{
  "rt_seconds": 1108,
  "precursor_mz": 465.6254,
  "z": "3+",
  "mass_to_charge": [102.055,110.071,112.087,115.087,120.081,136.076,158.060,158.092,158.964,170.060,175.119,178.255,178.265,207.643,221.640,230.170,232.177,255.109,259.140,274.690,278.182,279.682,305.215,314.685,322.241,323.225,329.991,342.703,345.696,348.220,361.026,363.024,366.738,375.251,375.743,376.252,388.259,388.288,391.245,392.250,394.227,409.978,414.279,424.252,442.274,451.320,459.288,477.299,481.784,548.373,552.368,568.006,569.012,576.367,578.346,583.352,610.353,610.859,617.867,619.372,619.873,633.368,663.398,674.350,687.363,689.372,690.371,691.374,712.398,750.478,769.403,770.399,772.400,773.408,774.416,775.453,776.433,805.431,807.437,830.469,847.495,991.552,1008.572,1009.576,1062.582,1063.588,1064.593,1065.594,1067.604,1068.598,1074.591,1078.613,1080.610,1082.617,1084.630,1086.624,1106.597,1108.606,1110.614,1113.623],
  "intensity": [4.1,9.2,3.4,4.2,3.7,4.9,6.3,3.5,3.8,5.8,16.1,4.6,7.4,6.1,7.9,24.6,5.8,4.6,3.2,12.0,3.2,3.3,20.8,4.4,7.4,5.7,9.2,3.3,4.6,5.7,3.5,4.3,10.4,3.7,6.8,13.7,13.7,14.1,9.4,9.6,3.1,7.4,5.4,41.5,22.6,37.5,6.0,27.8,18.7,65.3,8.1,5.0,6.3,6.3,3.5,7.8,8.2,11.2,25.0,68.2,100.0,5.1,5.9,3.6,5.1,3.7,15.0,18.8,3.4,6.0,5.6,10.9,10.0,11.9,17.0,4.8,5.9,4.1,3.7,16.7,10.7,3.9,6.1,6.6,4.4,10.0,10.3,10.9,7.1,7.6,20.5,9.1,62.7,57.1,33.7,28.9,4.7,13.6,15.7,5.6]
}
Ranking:
* [TMTpro]-ATVRDPK[TMTpro] (prob. 0.98)
Modified residues: a TMTpro tag on the N-terminus and a TMTpro tag on K7
Error: +0.4 ppm
Backbone bonds with an ion: 6 of 6
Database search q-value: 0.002
Protein: Prolyl 4-hydroxylase subunit alpha-2 (P4ha2, Q60716)
Location: 366-372
Taxon: Mus musculus
Measured neutral mass: 1393.854 Da
Annotation:
112.087,imm R-NH3
274.690,y2 2+
305.215,intact tag
366.738,b4 2+
376.252,b1
424.252,b5 2+
451.320,y1
459.288,b2-H2O
477.299,b2
548.373,y2
576.367,b3
663.398,y3
830.469,b5-NH3
847.495,b5

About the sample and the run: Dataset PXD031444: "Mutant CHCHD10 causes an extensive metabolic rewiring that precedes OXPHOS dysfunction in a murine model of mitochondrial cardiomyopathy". Sample species: Mus musculus. Sample details: material: heart. Cleavage enzyme: trypsin. Instrument used: Orbitrap Fusion Lumos. Fragmentation used: HCD.